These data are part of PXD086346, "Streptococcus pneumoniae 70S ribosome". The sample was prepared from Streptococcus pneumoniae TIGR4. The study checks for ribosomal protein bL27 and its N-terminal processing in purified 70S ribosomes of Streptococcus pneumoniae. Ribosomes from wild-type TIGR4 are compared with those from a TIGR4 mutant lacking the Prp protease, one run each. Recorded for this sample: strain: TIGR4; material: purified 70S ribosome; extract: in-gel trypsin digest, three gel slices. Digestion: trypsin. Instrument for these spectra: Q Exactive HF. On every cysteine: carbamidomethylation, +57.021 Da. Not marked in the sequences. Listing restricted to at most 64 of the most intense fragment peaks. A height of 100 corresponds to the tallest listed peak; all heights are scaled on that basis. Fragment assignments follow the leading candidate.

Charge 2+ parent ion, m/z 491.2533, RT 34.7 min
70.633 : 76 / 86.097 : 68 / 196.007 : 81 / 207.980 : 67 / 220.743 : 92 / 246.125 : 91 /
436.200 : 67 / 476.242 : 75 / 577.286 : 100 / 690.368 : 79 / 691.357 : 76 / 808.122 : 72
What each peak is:
476.242 y4
577.286 y5
690.368 y6
86.097 imm(L/I)
Hits:
#1 QYLTATER | fairly confident, 90%
PTMs: none
Calculated monoisotopic mass: 980.4927 Da
Bonds covered: 3 of 7
Source protein: Phosphate acyltransferase (plsX, Q97TA6)
Precursor neutral mass: 980.492 Da